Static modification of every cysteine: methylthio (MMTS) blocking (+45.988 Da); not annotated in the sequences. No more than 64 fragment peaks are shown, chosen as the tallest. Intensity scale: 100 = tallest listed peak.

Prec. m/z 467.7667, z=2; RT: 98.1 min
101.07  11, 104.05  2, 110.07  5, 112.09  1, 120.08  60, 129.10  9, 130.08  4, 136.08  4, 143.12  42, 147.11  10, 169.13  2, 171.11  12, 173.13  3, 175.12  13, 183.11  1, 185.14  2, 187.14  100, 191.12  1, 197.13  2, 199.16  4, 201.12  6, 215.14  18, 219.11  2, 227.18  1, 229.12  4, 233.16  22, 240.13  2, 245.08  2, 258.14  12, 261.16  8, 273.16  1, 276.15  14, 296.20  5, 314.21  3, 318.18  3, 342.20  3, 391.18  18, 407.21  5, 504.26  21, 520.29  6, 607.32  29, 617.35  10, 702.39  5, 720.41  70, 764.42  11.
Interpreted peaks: y1 147.11 | y2 276.15 | y3 391.18 | y4 504.26 | y5 617.35 | y6 764.42 | b2 171.11 | b3 318.18 | y1-H2O 129.10 | y2-H2O 258.14 | a2 143.12 | int. IID 342.20 | imm F 120.08
Proposed peptide: GLFIIDEK
Confidence: 99%
Could also be: none found
Modified residues: none
Molecular formula: C44H71N9O13
Precursor mass error: +1.8 ppm
Cleavages seen: 6 of 7
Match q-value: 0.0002
From protein: Peroxiredoxin-1 (PRDX1, P0CB50)
Species: Gallus gallus

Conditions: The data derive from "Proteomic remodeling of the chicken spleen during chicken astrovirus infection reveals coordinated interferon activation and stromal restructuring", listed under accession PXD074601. Sampled organism(s): Gallus gallus. Spleen homogenized in SDS buffer, FASP digestion with trypsin/LysC after TCEP reduction and MMTS alkylation; nanoAcquity UPLC RP-18 160 min gradient, Q Exactive, data-dependent top-12 MS/MS, label-free quantification. Sample conditions: strain: specific-pathogen-free White Leghorn; material: spleen; time: 4 days post-infection. Digested with trypsin. Data acquired on Q Exactive.